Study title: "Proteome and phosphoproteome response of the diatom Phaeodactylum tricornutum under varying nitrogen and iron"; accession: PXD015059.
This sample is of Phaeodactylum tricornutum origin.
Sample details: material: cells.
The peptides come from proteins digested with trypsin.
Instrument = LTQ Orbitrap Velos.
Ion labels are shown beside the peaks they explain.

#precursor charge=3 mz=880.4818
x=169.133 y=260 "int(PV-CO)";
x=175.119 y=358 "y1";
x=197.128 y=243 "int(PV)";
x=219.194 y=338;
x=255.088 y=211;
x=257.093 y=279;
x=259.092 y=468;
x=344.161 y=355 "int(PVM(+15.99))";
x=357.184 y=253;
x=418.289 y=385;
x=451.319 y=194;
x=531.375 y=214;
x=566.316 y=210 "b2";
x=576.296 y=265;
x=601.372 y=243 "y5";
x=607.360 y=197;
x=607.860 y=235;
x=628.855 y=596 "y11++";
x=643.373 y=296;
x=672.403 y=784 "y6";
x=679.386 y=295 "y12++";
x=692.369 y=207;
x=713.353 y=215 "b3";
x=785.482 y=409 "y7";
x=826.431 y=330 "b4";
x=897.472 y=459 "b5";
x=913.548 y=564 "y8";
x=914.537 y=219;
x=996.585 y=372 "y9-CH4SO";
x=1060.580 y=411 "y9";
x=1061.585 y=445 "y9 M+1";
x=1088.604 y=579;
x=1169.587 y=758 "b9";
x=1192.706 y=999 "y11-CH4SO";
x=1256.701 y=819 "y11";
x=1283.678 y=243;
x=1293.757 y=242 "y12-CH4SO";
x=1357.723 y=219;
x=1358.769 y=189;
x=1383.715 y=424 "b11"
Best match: (+304.21)-FNM(+15.99)LAGGTGITPVM(+15.99)QIAAEILR, secure, 99%
Molecular formula: C109[13C]7H195N30[15N]O34S2
Monoisotopic mass: 2638.4129 Da
Mass error: +4.0 ppm
Backbone bonds with an ion: 13 of 21
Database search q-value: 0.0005
Protein's organism: Phaeodactylum tricornutum
Order taken from the database: F1-N2, G6-G9, P12-V13, A18-L21